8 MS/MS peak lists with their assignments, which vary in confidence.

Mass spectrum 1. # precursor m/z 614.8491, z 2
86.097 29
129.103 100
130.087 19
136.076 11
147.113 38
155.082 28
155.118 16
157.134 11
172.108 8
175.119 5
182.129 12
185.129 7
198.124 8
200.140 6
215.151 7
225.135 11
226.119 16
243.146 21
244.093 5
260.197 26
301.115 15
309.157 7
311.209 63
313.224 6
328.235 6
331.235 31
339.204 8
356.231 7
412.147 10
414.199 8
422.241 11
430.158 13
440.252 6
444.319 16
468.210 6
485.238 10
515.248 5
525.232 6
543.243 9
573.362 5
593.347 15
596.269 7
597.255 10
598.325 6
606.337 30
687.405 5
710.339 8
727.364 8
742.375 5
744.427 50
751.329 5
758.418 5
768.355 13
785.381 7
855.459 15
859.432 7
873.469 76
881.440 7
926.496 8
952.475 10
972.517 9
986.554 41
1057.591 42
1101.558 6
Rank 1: no confident match

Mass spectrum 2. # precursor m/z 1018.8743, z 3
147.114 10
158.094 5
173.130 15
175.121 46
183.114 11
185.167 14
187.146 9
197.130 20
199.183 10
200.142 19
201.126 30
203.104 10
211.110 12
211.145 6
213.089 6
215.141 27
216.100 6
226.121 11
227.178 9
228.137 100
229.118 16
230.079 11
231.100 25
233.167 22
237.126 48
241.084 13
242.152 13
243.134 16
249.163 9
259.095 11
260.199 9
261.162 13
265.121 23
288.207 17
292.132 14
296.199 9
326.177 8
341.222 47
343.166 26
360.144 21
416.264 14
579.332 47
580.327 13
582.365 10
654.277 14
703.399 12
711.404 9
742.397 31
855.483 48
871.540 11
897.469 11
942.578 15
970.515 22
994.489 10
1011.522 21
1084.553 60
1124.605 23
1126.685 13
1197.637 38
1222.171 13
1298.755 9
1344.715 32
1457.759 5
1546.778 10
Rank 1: INILQEADNILTEELFINDLYYQIR at M+1
ID confidence: 90%
PTMs: none; Chemical formula: C139H217N33O44; Bond coverage: 17 of 24
Explained peaks: y1-NH3 = 158.094; y1 = 175.121; LT-CO internal = 187.146; LT-H2O internal = 197.130; IL-CO internal = 199.183; a2 = 200.142; DL-CO internal = 201.126; TE-CO internal = 203.104; b2-NH3 = 211.110; TE-H2O internal = 213.089; LT internal = 215.141; IL internal = 227.178; b2 = 228.137; DL internal = 229.118; DN internal = 230.079; TE internal = 231.100; LF-CO internal = 233.167; EE-H2O internal = 241.084; LQ internal = 242.152; EL internal = 243.134; EE internal = 259.095; LF internal = 261.162; y2 = 288.207; YQ internal = 292.132; b3 = 341.222; DNI internal = 343.166; TEE internal = 360.144; y3 = 416.264; y4 = 579.332; y4 iso1 = 580.327; b5 = 582.365; b6 = 711.404; y5 = 742.397; y6 = 855.483; b8 = 897.469; y7 = 970.515; b9-NH3 = 994.489; b9 = 1011.522; y8 = 1084.553; b10 = 1124.605; y9 = 1197.637; y10 = 1344.715

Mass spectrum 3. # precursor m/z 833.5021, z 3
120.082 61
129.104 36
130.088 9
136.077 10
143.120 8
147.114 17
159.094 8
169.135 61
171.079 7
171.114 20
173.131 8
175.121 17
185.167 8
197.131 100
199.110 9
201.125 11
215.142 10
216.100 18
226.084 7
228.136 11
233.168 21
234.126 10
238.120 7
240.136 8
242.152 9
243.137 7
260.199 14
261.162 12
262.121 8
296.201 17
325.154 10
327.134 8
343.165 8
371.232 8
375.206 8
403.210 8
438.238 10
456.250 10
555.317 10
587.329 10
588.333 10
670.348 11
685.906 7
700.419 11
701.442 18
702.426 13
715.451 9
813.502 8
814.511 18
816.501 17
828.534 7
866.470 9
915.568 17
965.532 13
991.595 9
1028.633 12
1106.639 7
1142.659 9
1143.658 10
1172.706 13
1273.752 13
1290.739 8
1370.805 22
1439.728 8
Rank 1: no peptide assigned

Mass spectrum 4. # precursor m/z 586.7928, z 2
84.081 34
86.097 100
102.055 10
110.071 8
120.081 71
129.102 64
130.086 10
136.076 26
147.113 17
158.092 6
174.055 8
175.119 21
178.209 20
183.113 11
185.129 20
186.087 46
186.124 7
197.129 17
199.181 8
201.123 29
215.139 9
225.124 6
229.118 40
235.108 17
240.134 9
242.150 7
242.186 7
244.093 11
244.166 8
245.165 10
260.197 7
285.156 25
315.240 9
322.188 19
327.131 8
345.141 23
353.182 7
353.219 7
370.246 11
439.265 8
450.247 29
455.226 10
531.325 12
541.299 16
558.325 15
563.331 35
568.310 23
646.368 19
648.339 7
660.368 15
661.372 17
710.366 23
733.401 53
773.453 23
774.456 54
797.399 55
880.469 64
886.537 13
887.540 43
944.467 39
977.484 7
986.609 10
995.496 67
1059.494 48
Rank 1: IDFSM(ox)IQFR
ID confidence: 99%
PTMs: oxidation on M5; Chemical formula: C53H81N13O15S; Bond coverage: 8 of 8
Explained peaks: immonium L/I = 86.097; immonium F = 120.081; y1-NH3 = 158.092; y1 = 175.119; a2 = 201.123; b2 = 229.118; y2 = 322.188; y3 = 450.247; y4 = 563.331; y5-CH4SO = 646.368; y5 = 710.366; y6-CH4SO = 733.401; y6 = 797.399; y7-CH4SO = 880.469; y7 = 944.467; y8-CH4SO = 995.496; y8 = 1059.494

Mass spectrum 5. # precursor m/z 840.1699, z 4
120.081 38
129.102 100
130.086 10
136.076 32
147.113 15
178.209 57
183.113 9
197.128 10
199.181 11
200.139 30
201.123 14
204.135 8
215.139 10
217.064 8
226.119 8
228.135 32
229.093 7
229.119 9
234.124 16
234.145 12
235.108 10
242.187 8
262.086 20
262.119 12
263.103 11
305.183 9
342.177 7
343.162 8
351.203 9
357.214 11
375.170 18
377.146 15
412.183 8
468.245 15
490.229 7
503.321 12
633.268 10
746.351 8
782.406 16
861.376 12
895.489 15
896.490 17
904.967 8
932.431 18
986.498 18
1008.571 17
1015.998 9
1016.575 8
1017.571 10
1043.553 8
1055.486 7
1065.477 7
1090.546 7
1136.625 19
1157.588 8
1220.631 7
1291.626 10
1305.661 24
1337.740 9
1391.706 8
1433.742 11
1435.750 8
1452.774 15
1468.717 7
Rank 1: no peptide assigned

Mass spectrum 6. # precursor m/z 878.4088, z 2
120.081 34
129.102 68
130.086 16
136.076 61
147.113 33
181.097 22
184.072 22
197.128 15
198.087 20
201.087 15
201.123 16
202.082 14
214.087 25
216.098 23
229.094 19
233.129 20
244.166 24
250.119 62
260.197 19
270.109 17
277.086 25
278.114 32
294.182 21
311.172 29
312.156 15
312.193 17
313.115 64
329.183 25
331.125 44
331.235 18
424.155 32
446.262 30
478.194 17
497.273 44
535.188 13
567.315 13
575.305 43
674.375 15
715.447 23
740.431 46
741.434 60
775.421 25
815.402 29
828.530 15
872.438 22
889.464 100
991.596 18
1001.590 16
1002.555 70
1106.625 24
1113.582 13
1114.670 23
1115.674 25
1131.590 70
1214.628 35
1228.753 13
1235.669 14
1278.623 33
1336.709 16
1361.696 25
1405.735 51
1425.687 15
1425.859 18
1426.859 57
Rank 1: (ac)-GTEFM(ox)EINTVEDAIK at M+1
ID confidence: 90%
PTMs: acetylation on the N-terminus and oxidation on M5; Chemical formula: C75H119N17O29S; Bond coverage: 13 of 14
Explained peaks: immonium F = 120.081; y1-H2O = 129.102; y1-NH3 = 130.086; y1 = 147.113; b2 = 201.087; y2 = 260.197; INT-H2O internal = 311.172; INT internal = 329.183; y3 = 331.235; EFM(ox) internal = 424.155; y4 = 446.262; y5 = 575.305; y6 = 674.375; y7 = 775.421; y8-NH3 = 872.438; y8 = 889.464; y9 = 1002.555; y10-H2O = 1113.582; y10 = 1131.590; y11-CH4SO = 1214.628; y11 = 1278.623; y12-CH4SO = 1361.696; y12 = 1425.687

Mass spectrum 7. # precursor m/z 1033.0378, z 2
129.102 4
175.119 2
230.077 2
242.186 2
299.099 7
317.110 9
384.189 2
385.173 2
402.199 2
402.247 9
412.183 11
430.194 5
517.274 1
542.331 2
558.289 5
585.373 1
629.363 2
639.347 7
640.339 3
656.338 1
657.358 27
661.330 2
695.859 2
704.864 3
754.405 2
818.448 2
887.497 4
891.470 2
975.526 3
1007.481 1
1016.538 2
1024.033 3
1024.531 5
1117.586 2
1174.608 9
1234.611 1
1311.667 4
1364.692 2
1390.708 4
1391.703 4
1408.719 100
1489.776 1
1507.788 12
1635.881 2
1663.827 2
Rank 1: N(deam)NSLKVPHGTEGTVIDVQR
ID confidence: 85%
Other possibilities: NN(deam)SLKVPHGTEGTVIDVQR, probability 10%
PTMs: deamidation on N1; Chemical formula: C87H145N27O31; Bond coverage: 14 of 18
Explained peaks under the best match: y1 = 175.119; b2 = 230.077; LK internal = 242.186; b3-H2O = 299.099; b3 = 317.110; a4 = 402.199; y3 = 402.247; b4-H2O = 412.183; b4 = 430.194; y4 = 517.274; b5 = 558.289; a6 = 629.363; b6-H2O = 639.347; y12++ = 656.338; b6 = 657.358; y13-H2O++ = 695.859; y13++ = 704.864; b7 = 754.405; y15++ = 818.448; y8 = 887.497; b8 = 891.470; y18++ = 975.526; y9 = 1016.538; parent-H2O++ = 1024.033; parent-NH3++ = 1024.531; y10 = 1117.586; y11 = 1174.608; y12 = 1311.667; y13-H2O = 1390.708; y13-NH3 = 1391.703; y13 = 1408.719; y14-H2O = 1489.776; y14 = 1507.788; y15 = 1635.881; b16 = 1663.827

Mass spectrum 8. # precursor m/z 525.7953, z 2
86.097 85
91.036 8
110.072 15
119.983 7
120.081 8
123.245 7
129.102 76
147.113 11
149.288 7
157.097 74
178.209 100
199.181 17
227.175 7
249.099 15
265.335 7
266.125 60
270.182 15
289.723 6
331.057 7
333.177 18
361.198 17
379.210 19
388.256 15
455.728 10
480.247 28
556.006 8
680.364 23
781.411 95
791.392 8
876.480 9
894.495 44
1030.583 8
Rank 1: (ac)-LLTSIFGEK at M+1
ID confidence: 90%
PTMs: acetylation on the N-terminus; Chemical formula: C49H80N10O15; Bond coverage: 6 of 8
Explained peaks: immonium L/I = 86.097; immonium F = 120.081; y1-H2O = 129.102; y1 = 147.113; y3 = 333.177; y4 = 480.247; y6 = 680.364; y7 = 781.411; y8-H2O = 876.480; y8 = 894.495

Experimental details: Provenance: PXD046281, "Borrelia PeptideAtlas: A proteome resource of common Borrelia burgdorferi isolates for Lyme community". Taxon: Borreliella burgdorferi.